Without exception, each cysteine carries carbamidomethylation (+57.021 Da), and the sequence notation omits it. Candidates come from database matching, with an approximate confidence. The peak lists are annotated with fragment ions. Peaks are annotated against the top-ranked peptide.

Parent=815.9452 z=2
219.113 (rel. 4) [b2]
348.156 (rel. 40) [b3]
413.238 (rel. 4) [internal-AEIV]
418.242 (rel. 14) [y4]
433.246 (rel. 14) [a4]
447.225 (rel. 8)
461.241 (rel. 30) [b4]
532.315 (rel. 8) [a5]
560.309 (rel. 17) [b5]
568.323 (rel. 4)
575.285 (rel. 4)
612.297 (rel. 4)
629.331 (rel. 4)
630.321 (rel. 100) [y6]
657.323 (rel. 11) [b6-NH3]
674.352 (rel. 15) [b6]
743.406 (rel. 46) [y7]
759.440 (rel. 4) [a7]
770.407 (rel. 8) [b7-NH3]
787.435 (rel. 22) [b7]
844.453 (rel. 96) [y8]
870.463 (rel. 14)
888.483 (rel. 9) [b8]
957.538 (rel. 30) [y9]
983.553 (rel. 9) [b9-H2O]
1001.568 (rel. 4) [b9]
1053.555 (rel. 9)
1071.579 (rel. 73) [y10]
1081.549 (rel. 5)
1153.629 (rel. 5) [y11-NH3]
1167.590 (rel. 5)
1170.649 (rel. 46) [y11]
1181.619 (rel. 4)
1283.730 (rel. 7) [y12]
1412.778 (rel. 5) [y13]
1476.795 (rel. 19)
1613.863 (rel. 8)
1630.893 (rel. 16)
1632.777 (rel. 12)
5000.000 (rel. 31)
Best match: FAEIVNLTLPDGSVR
Certainty: high, 99%
PTMs: none
Chemical formula: C73H119N19O23
Matched intensity: 81%
Backbone bonds with an ion: 9 of 14
Measured neutral mass: 1629.876 Da

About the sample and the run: Derived from Adineta vaga. Sample conditions: material: whole animal soluble protein extract. Proteolysis was carried out with trypsin. The instrument was timsTOF Pro.